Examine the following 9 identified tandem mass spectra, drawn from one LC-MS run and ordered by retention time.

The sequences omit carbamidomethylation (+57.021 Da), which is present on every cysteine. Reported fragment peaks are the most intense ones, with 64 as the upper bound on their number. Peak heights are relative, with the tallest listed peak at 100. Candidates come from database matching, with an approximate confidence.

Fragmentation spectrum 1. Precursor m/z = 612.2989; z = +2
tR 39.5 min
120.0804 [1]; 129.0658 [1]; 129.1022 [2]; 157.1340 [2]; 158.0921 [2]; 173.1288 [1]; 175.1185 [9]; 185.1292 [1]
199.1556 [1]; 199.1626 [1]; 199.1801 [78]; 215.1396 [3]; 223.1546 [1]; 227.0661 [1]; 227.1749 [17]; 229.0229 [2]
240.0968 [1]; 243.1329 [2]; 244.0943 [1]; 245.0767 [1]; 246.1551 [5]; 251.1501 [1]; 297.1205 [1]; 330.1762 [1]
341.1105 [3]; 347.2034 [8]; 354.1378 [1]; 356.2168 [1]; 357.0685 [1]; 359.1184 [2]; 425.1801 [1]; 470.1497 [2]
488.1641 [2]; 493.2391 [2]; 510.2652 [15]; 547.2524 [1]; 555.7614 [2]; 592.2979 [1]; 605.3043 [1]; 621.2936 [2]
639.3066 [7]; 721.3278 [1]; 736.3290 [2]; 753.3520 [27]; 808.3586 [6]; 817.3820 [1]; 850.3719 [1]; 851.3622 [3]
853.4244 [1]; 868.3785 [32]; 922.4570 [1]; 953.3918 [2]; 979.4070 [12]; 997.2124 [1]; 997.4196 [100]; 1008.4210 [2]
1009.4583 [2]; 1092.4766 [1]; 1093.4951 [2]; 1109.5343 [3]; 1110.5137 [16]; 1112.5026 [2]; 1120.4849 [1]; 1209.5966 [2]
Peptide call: LIEDNEYTAR, near certain
Molecular formula: C52H82N14O20 | Mass error: +0.2 ppm | Backbone bonds with an ion: 9 of 9 | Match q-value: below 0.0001 | Neutral mass: 1222.583 Da
Fragment annotation: 175.1185 y1, 246.1551 y2, 347.2034 y3, 510.2652 y4, 639.3066 y5, 753.3520 y6, 868.3785 y7, 997.4196 y8, 1110.5137 y9, 555.7614 y9^2, 227.1749 b2, 356.2168 b3, 158.0921 y1-17, 330.1762 y3-17, 493.2391 y4-17, 621.2936 y5-18, 736.3290 y6-17, 850.3719 y7-18, 979.4070 y8-18, 199.1801 a2, 215.1396 int IE-28, 227.0661 int ED-18, 243.1329 int IE, 244.0943 int NE, 245.0767 int ED, 341.1105 int EDN-18, 359.1184 int EDN, 488.1641 int EDNE

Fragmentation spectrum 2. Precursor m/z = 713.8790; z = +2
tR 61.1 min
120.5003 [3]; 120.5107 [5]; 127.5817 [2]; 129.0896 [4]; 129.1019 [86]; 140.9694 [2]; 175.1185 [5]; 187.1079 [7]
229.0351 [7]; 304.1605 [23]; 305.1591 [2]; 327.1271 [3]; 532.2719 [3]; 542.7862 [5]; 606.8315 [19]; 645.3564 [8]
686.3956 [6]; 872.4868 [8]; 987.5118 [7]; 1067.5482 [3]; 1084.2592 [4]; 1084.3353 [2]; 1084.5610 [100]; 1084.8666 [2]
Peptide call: DVKPDNILLDER, near certain
Molecular formula: C61H103N17O22 | Mass error: -2.0 ppm | Backbone bonds with an ion: 8 of 11 | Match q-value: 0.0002 | Source protein: Serine/threonine-protein kinase 32C (STK32C, Q86UX6) | Position in protein: 216-227 | Neutral mass: 1425.743 Da
Fragment annotation: 175.1185 y1, 304.1605 y2, 532.2719 y4, 645.3564 y5, 872.4868 y7, 987.5118 y8, 1084.5610 y9, 542.7862 y9^2, 606.8315 y10^2, 187.1079 a2, 327.1271 int PDN

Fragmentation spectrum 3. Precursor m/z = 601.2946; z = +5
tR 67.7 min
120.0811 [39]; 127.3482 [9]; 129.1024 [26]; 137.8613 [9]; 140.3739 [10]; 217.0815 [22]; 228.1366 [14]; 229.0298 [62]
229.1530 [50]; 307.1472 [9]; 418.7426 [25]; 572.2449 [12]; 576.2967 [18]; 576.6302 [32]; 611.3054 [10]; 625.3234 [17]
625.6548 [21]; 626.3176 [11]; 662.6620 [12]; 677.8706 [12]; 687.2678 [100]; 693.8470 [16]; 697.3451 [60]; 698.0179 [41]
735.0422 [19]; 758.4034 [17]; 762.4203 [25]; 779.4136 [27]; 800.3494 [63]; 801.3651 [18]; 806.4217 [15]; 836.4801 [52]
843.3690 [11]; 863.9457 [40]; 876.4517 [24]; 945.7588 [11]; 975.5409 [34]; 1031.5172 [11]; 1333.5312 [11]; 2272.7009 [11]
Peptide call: DRANDDLLSEFPDKFGSCVPHTTRPK, very likely
Molecular formula: C129H200N38O43S | Mass error: +0.5 ppm | Backbone bonds with an ion: 8 of 25 | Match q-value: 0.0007 | Source protein: Disks large homolog 4 (DLG4, P78352) | Position in protein: 545-570 | Neutral mass: 3001.437 Da
Fragment annotation: 836.4801 y7, 418.7426 y7^2, 693.8470 y12^2, 863.9457 y15^2, 576.2967 y15^3, 625.3234 y16^3, 697.3451 y18^3, 735.0422 y19^3, 572.2449 b5, 687.2678 b6, 800.3494 b7, 129.1024 y1-18, 611.3054 y11-18^2, 806.4217 y14-18^2, 217.0815 int SE, 120.0811 imm. F, 576.6302 y15^3 iso1, 625.6548 y16^3 iso1

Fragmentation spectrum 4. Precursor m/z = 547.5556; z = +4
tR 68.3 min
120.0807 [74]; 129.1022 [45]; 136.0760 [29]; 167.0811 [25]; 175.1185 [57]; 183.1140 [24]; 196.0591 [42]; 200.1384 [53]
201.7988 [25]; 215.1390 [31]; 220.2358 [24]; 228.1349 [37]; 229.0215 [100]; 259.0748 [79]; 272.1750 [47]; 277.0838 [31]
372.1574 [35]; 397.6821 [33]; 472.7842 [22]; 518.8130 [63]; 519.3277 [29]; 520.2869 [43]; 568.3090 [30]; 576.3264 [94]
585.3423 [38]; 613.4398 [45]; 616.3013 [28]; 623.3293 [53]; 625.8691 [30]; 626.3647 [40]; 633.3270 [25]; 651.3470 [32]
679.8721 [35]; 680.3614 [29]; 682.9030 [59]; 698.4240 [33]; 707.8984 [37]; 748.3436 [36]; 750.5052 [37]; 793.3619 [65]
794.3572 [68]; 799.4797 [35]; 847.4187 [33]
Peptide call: YEKVPVILVGNKVDLESER, very likely
Molecular formula: C98H163N25O31 | Mass error: -0.6 ppm | Backbone bonds with an ion: 7 of 18 | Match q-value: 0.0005 | Source protein: Ras-related protein Rap-2a (RAP2A, P10114) | Position in protein: 106-124 | Neutral mass: 2186.193 Da
Fragment annotation: 175.1185 y1, 633.3270 y5, 748.3436 y6, 847.4187 y7, 623.3293 y11^2, 679.8721 y12^2, 520.2869 b4, 616.3013 y5-17, 136.0760 imm. Y

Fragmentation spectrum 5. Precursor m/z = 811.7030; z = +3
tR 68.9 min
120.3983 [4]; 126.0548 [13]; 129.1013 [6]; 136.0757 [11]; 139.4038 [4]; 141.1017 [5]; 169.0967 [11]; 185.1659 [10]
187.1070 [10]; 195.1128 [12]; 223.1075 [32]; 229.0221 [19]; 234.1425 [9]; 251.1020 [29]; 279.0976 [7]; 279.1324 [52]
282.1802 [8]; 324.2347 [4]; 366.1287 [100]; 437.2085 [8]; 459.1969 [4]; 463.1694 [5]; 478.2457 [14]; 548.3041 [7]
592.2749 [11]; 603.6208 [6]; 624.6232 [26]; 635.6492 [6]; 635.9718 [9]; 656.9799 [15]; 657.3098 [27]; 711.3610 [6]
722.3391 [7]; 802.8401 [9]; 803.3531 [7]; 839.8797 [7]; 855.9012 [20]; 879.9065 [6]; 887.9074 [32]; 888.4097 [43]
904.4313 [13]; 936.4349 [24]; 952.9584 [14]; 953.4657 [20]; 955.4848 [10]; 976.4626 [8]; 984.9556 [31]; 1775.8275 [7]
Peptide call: SYDVPPPPM[Oxidation]EPDHPFYSNISK, very likely
Molecular formula: C111H157N25O35S | Mass error: -5.0 ppm | Backbone bonds with an ion: 9 of 20 | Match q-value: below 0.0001 | Neutral mass: 2432.087 Da
Fragment annotation: 234.1425 y2, 548.3041 y5, 711.3610 y6, 955.4848 y8, 478.2457 y8^2, 887.9074 y15^2, 936.4349 y16^2, 984.9556 y17^2, 251.1020 b2, 366.1287 b3, 129.1013 y1-18, 855.9012 y15-64^2, 904.4313 y16-64^2, 952.9584 y17-64^2, 223.1075 a2, 195.1128 int PP, 279.0976 int YD, 136.0757 imm. Y, 888.4097 y15^2 iso1, 953.4657 y17-64^2 iso1

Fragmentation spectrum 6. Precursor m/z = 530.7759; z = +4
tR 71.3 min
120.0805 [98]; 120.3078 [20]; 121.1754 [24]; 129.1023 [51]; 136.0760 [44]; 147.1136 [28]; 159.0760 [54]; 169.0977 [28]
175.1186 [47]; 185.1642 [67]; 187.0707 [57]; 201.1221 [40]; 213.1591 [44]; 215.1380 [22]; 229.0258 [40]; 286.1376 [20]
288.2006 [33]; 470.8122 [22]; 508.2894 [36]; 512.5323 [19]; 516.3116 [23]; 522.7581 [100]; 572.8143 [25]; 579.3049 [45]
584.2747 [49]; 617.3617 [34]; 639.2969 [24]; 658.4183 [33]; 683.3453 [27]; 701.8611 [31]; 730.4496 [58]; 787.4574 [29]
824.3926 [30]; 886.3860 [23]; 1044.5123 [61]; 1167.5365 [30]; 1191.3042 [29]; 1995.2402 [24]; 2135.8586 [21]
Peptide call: KSQFQVEEEDIEKLEIR, very likely
Molecular formula: C92H150N24O33 | Mass error: -2.5 ppm | Backbone bonds with an ion: 7 of 16 | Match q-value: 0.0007 | Source protein: Ras GTPase-activating protein 2 (RASA2, Q15283) | Position in protein: 238-254 | Neutral mass: 2119.074 Da
Fragment annotation: 175.1186 y1, 288.2006 y2, 658.4183 y5, 787.4574 y6, 508.2894 y8^2, 572.8143 y9^2, 701.8611 y11^2, 120.0805 imm. F

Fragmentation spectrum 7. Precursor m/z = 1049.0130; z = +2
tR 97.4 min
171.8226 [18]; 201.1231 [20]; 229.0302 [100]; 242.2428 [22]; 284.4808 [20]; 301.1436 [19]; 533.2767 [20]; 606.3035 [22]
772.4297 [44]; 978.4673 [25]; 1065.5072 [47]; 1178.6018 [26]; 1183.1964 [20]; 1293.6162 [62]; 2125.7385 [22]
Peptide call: SLIFDEVDLSDASVAEASTK, very likely
Molecular formula: C90H145N21O36 | Mass error: -2.2 ppm | Backbone bonds with an ion: 6 of 19 | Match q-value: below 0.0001 | Source protein: Diacylglycerol kinase eta (DGKH, Q86XP1) | Position in protein: 102-121 | Neutral mass: 2096.011 Da
Fragment annotation: 606.3035 y6, 978.4673 y10, 1065.5072 y11, 1178.6018 y12, 1293.6162 y13, 201.1231 b2

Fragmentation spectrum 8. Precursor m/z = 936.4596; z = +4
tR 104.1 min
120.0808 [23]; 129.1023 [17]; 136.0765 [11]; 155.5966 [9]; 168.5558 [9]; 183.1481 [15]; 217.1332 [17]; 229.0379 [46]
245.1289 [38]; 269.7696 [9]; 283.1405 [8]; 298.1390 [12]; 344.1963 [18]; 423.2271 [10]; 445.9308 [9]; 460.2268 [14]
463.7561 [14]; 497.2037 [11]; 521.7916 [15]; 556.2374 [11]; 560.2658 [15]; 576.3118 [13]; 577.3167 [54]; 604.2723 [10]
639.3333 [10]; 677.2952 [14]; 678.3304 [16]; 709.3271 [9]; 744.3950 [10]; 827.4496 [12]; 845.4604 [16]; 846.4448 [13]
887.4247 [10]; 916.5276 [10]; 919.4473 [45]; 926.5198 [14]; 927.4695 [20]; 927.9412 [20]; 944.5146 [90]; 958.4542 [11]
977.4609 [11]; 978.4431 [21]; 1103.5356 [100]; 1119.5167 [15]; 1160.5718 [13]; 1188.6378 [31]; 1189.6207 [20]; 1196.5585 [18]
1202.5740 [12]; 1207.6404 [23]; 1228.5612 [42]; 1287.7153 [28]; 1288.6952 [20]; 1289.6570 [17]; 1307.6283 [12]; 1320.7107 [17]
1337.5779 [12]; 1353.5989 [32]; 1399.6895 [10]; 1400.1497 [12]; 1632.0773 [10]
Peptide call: KIGYNPATVPFVPISGWHGDNM[Oxidation]LEPSPNMPWFK, very likely
Molecular formula: C175H252N42O46S2 | Mass error: -0.5 ppm | Backbone bonds with an ion: 9 of 32 | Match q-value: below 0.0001 | Source protein: Elongation factor 1-alpha 2 (EEF1A2, Q05639) | Position in protein: 180-212 | Neutral mass: 3741.809 Da
Fragment annotation: 577.3167 y4, 919.4473 y7, 460.2268 y7^2, 1103.5356 y9, 1228.5612 y21^2, 1400.1497 y24^2, 576.3118 b5, 744.3950 b7, 845.4604 b8, 423.2271 b8^2, 944.5146 b9, 1188.6378 b11, 1287.7153 b12, 129.1023 y1-18, 1196.5585 y21-64^2, 827.4496 b8-18, 926.5198 b9-18, 463.7561 b9-18^2, 916.5276 a9, 217.1332 int PF-28, 245.1289 int PF, 283.1405 int NPA, 344.1963 int VPF, 678.3304 int PISGWH, 120.0808 imm. F, 136.0765 imm. Y

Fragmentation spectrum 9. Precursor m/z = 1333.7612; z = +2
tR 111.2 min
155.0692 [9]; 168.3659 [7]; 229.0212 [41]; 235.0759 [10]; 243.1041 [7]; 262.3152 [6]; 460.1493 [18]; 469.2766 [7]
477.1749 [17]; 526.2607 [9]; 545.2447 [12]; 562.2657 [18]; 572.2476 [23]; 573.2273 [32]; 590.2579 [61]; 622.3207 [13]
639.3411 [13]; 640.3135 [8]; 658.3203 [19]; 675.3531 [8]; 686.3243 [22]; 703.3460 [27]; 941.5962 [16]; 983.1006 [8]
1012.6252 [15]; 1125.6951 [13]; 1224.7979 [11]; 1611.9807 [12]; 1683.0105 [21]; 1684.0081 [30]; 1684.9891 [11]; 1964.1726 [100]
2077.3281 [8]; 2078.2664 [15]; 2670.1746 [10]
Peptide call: SM[Oxidation]AGNIIPAIATTNAVIAGLIVLEGLK, very likely
Molecular formula: C119H208N30O36S | Mass error: -0.4 ppm | Backbone bonds with an ion: 9 of 26 | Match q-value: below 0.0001 | Source protein: SUMO-activating enzyme subunit 2 (UBA2, Q9UBT2) | Position in protein: 378-404 | Neutral mass: 2665.508 Da
Fragment annotation: 941.5962 y9, 1012.6252 y10, 1224.7979 y12, 1611.9807 y16, 1683.0105 y17, 1964.1726 y20, 235.0759 b2, 477.1749 b5, 590.2579 b6, 703.3460 b7, 460.1493 b5-17, 526.2607 b6-64, 572.2476 b6-18, 573.2273 b6-17, 686.3243 b7-17, 562.2657 a6, 675.3531 a7, 1684.0081 y17 iso1

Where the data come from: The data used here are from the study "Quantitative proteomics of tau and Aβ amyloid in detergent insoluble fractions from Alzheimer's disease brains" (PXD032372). Material from Homo sapiens was analysed. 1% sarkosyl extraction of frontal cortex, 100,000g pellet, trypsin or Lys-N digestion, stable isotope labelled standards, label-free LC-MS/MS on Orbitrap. Recorded for this sample: material: frontal cortex; clinical group: Alzheimer's disease. The digesting enzyme was trypsin. The instrument was Orbitrap Eclipse, and the fragmentation method was HCD.